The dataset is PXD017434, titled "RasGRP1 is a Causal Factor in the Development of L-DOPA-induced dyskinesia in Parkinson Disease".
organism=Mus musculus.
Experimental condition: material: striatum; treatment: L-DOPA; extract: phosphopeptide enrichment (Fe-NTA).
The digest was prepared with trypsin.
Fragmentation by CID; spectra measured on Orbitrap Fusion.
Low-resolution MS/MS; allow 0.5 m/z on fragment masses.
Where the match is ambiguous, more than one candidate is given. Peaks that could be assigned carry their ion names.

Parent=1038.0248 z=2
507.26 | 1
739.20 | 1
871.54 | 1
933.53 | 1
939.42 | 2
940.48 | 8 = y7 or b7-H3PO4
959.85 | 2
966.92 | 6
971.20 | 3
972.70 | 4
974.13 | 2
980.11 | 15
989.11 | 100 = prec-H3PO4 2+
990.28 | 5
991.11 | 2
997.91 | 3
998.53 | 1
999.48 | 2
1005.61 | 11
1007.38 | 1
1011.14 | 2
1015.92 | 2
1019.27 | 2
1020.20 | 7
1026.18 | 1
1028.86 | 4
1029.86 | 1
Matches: {"(tmt)-TSTPVRS(ph)PGGSTMMK(tmt)": "weak", "(tmt)-TSTPVRSPGGS(ph)TMMK(tmt)": "very weak", "(tmt)-TST(ph)PVRSPGGSTMMK(tmt)": "very weak"}
Same sequence; the site is what is uncertain.
Neutral mass: 2074.035 Da